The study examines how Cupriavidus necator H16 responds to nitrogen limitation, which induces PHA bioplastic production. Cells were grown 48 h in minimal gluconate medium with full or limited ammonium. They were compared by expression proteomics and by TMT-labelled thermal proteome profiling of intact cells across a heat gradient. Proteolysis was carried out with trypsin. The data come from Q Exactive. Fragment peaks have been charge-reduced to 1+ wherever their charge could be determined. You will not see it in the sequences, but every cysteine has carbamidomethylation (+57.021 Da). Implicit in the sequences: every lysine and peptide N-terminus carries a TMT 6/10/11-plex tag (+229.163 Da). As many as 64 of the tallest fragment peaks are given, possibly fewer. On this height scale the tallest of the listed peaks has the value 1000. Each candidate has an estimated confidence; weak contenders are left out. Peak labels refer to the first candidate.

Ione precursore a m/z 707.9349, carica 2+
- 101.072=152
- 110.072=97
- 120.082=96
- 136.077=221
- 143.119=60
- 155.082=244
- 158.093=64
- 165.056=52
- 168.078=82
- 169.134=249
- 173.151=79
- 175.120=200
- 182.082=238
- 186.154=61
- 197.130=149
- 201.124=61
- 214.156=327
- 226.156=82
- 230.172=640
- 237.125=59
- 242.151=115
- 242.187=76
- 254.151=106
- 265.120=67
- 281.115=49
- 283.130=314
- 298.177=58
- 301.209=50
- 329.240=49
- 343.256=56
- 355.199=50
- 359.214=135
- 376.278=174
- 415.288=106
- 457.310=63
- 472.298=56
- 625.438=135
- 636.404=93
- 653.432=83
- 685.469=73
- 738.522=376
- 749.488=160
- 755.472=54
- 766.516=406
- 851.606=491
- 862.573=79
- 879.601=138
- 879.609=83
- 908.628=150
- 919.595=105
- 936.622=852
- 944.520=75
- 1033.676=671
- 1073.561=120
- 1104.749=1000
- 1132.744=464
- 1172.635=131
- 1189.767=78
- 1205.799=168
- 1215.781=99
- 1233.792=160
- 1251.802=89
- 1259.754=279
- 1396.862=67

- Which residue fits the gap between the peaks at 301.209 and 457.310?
  A gap of 156.101 fits arginine (R), residue mass 156.101.

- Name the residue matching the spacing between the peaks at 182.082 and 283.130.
  Between the peaks lies a gap of 101.048, matching threonine (T), for which the residue mass is 101.048.

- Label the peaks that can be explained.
  y1 +Y 182.082; y2 +T 283.130; b1 +A 301.209; b2 +R 457.310; b4 +PV 653.432; b5 +L 766.516; b6 +I 879.601; b7 +G 936.622; b8 +P 1033.676; b9 +V 1132.744; b10 +T 1233.792; y2-H2O 265.120; b4-NH3 636.404; b5-NH3 749.488; b6-NH3 862.573; b7-NH3 919.595; b10-H2O 1215.781; a4 625.438; a5 738.522; a6 851.606; a7 908.628; a9 1104.749; a10 1205.799; internal GPV 254.151; internal PVT 298.177; internal GPVT 355.199; immonium Y 136.077; cleaved tag 230.172

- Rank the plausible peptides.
  ARPVLIGPVTY
Posterior probability: 99%
Close rivals: -